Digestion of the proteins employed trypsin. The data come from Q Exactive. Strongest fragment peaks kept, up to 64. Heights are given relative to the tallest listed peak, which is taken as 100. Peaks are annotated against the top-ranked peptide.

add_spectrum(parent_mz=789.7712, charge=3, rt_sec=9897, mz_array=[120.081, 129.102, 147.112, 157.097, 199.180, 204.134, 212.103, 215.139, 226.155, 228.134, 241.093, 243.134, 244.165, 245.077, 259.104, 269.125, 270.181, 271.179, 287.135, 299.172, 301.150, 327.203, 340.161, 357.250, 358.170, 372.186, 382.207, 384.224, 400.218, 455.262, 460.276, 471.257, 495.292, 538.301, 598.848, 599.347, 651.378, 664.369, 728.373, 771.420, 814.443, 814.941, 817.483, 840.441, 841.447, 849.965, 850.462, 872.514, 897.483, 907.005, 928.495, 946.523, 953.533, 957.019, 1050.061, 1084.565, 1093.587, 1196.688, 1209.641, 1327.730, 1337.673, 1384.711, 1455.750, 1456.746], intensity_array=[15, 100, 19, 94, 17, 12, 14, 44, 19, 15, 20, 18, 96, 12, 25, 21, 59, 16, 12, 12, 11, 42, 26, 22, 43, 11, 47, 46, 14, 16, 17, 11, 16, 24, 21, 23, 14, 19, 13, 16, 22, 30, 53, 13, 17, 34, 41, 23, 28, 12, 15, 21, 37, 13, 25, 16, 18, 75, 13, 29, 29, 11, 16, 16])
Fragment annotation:
* 147.112 = y1
* 244.165 = y2
* 357.250 = y3
* 872.514 = y7
* 1196.688 = y10
* 598.848 = y10^2+
* 1327.730 = y11
* 664.369 = y11^2+
* 814.443 = y15^2+
* 849.965 = y16^2+
* 957.019 = y18^2+
* 157.097 = b1
* 270.181 = b2
* 327.203 = b3
* 384.224 = b4
* 455.262 = b5
* 226.155 = y2-18
* 841.447 = y16-17^2+
* 538.301 = b6-18
* 651.378 = b7-18
* 129.102 = a1
* 212.103 = internal PN
* 215.139 = internal TI
* 228.134 = internal NI
* 287.135 = internal GGAT
* 299.172 = internal LGGA
* 301.150 = internal SGGV
* 599.347 = y10^2+ isotope
* 814.941 = y15^2+ isotope
* 850.462 = y16^2+ isotope
ID: (+43.01)-LLGGATIASGGVMPNIHQHLLPK
Reliability: 90%
Mods: carbamylation on the N-terminus
Elemental formula: C105H175N31O29S
Precursor mass error: +1.1 ppm
Explained intensity: 59%
Observed mass: 2366.292 Da
Order not fixed by the main ion series: T6-I7, S9-V12, P14-I16, H17-L20